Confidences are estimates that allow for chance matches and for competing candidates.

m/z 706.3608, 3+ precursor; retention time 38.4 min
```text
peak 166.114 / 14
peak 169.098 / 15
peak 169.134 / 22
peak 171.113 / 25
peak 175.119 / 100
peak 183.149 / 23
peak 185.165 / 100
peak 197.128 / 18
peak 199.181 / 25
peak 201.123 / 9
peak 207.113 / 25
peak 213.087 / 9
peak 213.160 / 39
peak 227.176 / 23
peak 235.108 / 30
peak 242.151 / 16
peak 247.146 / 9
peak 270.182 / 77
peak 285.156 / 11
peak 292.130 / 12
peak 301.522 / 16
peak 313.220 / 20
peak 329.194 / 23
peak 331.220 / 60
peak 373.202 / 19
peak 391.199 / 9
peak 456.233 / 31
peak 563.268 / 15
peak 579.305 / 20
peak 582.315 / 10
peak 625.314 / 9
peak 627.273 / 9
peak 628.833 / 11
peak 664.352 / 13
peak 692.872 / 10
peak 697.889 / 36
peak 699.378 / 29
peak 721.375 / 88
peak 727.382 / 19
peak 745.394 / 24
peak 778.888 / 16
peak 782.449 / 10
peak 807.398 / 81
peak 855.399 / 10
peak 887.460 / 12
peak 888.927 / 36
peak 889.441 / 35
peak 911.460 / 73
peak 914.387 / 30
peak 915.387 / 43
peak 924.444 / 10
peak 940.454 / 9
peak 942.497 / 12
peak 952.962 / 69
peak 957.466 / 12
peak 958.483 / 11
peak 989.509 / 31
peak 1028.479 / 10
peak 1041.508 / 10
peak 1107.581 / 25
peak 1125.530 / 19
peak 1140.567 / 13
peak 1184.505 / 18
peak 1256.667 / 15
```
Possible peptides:
1. VLGAYGDGGAVVTPDAEVDRR, probability 0.99
PTMs: none; Theoretical neutral mass: 2116.0549 Da; Error: +2.7 ppm; Cleavages seen: 14 of 20; From protein: Daunorubicin biosynthesis sensory transduction protein DnrJ (dnrJ, P25048); Observed mass: 2116.061 Da; Residues whose order the peaks leave open: V1-L2, V12-T13, P14-D15, A16-D19
Peak labels:
- y1+, 175.119
- y2+, 331.220
- y2++, 166.114
- y6+, 745.394
- y6++, 373.202
- y8+, 957.466
- y10++, 579.305
- y11+, 1256.667
- y11++, 628.833
- y12++, 664.352
- y13++, 692.872
- y14++, 721.375
- y15++, 778.888
- y16++, 807.398
- y17++, 888.927
- y18++, 924.444
- y19++, 952.962
- b2+, 213.160
- b3+, 270.182
- y6-H2O+, 727.382
- y8-NH3+, 940.454
- y9-NH3+, 1041.508
- y10-NH3+, 1140.567
- a2+, 185.165
- int(LG), 171.113
- int(VT), 201.123
- int(AY-CO), 207.113
- int(PD), 213.087
- int(AY), 235.108
- int(LGA), 242.151
- int(GGAV), 285.156
- int(GAY), 292.130

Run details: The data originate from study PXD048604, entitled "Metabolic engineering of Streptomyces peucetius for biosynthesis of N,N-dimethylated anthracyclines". Sample from Streptomyces peucetius subsp. caesius. The sample was digested using trypsin. The mass spectrometer used was Q Exactive HF, with HCD as the fragmentation method.